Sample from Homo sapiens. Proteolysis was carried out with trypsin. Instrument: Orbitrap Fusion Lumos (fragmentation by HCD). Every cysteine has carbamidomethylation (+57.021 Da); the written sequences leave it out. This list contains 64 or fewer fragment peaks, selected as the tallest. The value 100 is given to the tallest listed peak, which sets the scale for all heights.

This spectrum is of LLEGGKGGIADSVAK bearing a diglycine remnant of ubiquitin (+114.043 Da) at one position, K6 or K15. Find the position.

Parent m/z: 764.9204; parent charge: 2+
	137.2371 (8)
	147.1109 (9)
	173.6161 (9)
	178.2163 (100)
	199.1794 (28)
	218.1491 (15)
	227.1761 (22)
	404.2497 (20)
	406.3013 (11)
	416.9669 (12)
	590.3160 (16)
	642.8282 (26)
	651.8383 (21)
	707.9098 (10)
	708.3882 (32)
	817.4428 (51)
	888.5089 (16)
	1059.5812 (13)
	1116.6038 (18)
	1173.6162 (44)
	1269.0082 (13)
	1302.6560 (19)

Checked against y1+ at 147.1109, y2+ at 218.1491 and y4+ at 404.2497: K6 fits, no fit for K15. The residue carrying it is K6: LLEGGK[+114.0429]GGIADSVAK.

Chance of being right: 0.99
Marked peaks: 817.4428 [y9+], 1173.6162 [y12+], 708.3882 [y14++], 199.1794 [a2+], 642.8282 [y13-H2O++], 227.1761 [b2+], 651.8383 [y13++], 404.2497 [y4+], 1302.6560 [y13+], 1116.6038 [y11+], 590.3160 [y6+], 218.1491 [y2+], 1059.5812 [y10+], 147.1109 [y1+]